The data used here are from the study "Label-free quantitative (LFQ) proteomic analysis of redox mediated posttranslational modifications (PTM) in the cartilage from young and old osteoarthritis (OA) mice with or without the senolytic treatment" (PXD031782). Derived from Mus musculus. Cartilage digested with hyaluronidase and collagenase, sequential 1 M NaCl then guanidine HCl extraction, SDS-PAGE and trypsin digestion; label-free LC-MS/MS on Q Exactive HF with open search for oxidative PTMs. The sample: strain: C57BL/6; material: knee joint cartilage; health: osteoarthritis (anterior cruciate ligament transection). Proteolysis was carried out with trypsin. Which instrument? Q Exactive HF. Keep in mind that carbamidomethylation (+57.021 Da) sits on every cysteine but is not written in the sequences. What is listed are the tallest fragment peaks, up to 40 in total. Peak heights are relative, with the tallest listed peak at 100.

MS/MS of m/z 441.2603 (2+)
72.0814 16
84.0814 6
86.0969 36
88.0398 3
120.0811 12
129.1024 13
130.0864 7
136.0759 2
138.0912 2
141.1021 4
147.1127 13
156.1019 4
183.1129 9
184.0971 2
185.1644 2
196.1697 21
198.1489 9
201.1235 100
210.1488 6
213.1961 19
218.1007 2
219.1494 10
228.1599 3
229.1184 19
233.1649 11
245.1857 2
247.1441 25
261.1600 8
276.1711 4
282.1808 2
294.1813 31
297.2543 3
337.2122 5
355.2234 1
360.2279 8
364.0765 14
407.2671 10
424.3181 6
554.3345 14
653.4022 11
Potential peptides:
1) DLVFLFK (prob. 0.99)
Modified residues: none; Molecular formula: C45H68N8O10; Monoisotopic mass: 880.5058 Da; Error: +0.2 ppm; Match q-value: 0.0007; Protein match: Neutrophil collagenase (Mmp8, O70138); Location: 339-345; Organism: Mus musculus; Observed mass: 880.506 Da; Order taken from the database: D1-L2
Peaks accounted for:
72.0814 16 imm V
84.0814 6 imm K-NH3
86.0969 36 imm L/I
88.0398 3 a1
120.0811 12 imm F
129.1024 13 y1-H2O
130.0864 7 y1-NH3
136.0759 2 ?
138.0912 2 ?
141.1021 4 ?
147.1127 13 y1
156.1019 4 ?
183.1129 9 ?
184.0971 2 ?
185.1644 2 ?
196.1697 21 ?
198.1489 9 ?
201.1235 100 a2
210.1488 6 ?
213.1961 19 ?
218.1007 2 ?
219.1494 10 VF-CO internal
228.1599 3 ?
229.1184 19 b2
233.1649 11 FL-CO internal
245.1857 2 ?
247.1441 25 VF internal
261.1600 8 FL internal
276.1711 4 y2-H2O
282.1808 2 ?
294.1813 31 y2
297.2543 3 ?
337.2122 5 ?
355.2234 1 ?
360.2279 8 LVF internal
364.0765 14 ?
407.2671 10 y3
424.3181 6 ?
554.3345 14 y4
653.4022 11 y5